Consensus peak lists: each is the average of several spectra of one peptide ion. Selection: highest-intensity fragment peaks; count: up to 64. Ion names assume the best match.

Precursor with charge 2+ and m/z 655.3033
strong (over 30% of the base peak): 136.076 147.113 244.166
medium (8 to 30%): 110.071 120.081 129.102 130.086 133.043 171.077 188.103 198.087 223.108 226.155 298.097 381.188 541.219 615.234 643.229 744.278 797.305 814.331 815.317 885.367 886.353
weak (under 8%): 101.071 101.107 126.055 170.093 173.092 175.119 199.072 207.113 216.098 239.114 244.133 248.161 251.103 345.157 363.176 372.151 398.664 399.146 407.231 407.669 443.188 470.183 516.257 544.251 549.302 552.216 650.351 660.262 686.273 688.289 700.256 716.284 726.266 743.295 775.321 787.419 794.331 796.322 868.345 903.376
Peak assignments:
147.11	y1+
244.17	y2+
407.23	y3+
549.30	y5+
650.35	y6+
787.42	y7+
216.10	b2+
660.26	b5+
903.38	b8+
129.10	y1-H2O+
130.09	y1-NH3+
226.16	y2-H2O+
198.09	b2-H2O+
199.07	b2-NH3+
345.16	b3-H2O+
643.23	b5-NH3+
743.30	b6-H2O+
744.28	b6-NH3+
372.15	b6-H2O++
814.33	b7-H2O+
815.32	b7-NH3+
407.67	b7-H2O++
885.37	b8-H2O+
886.35	b8-NH3+
443.19	b8-H2O++
101.07	a1+
188.10	a2+
173.09	internal TA
239.11	internal HT
244.13	internal TAA
298.10	internal C(cam)H
381.19	internal HTAA
399.15	internal C(cam)HT
470.18	internal C(cam)HTA
101.11	Imm-K
110.07	Imm-H
120.08	Imm-F
133.04	Imm-C(cam)
136.08	Imm-Y
Best hit: QSFC(cam)HTAAYPK [99%]
Modifications: carbamidomethylation on C4; Formula: C58H84N16O17S; Matched intensity: 78%; Bonds covered: 7 of 10; Protein's organism: Escherichia coli

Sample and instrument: Organism: Escherichia coli. Fragmentation technique: HCD.